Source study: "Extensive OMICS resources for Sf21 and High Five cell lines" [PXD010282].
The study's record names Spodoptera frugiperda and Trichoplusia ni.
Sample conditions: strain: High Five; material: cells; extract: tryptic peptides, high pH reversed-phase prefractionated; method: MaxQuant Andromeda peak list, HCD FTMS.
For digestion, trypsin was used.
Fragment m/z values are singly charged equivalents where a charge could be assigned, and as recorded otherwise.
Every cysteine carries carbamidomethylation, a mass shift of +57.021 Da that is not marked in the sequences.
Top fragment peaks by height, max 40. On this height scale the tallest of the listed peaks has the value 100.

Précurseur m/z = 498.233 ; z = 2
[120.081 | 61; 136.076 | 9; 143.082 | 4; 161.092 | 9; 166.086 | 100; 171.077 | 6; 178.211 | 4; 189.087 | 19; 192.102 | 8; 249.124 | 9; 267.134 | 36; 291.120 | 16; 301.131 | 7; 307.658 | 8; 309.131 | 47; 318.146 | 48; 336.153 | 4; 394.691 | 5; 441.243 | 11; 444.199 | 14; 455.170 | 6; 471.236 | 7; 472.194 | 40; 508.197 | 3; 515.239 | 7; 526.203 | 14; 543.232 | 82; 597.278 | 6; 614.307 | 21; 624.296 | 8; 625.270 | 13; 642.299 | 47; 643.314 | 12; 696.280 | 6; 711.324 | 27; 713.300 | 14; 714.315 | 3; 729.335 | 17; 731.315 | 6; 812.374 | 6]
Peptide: GNHYAVSTF - 99%
Calculated mass: 994.4508 Da; Organism: Trichoplusia ni; Precursor neutral mass: 994.451 Da; Termini: one end was not made by the enzyme
Peak identities: y1 at 166.086, y2 at 267.134, b3 at 309.131, b4 at 472.194, b5 at 543.232, b6 at 642.299, b7 at 729.335, y2-H2O at 249.124, y3-H2O at 336.153, b3-H2O at 291.120, b4-NH3 at 455.170, b5-NH3 at 526.203, b6-NH3 at 625.270, b7-H2O at 711.324, b8-H2O at 812.374, a4 at 444.199, a5 at 515.239, a6 at 614.307, internal ST-CO at 161.092, internal ST-H2O at 171.077, internal ST at 189.087, internal HY at 301.131, internal HYAV at 471.236, F immonium at 120.081, Y immonium at 136.076